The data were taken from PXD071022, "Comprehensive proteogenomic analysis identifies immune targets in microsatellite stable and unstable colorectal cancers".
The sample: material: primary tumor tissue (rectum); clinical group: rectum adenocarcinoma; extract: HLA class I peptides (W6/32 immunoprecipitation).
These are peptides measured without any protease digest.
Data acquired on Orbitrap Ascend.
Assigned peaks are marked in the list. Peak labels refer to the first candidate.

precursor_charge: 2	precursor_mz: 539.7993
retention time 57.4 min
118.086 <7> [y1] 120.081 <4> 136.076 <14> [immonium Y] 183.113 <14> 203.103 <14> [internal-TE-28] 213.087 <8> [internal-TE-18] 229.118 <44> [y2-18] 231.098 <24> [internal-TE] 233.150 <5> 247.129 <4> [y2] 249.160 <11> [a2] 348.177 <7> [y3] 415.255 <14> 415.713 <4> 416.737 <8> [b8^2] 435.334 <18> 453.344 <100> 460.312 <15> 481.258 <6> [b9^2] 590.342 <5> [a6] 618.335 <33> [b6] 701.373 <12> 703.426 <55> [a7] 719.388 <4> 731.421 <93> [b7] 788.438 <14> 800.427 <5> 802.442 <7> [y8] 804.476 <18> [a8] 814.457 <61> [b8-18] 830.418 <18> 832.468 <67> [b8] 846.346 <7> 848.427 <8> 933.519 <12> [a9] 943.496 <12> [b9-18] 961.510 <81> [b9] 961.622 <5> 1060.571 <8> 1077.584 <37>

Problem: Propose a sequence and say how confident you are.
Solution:
#1 YLRGGAITEV - 99%

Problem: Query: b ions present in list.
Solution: b6, b7, b8 and b9.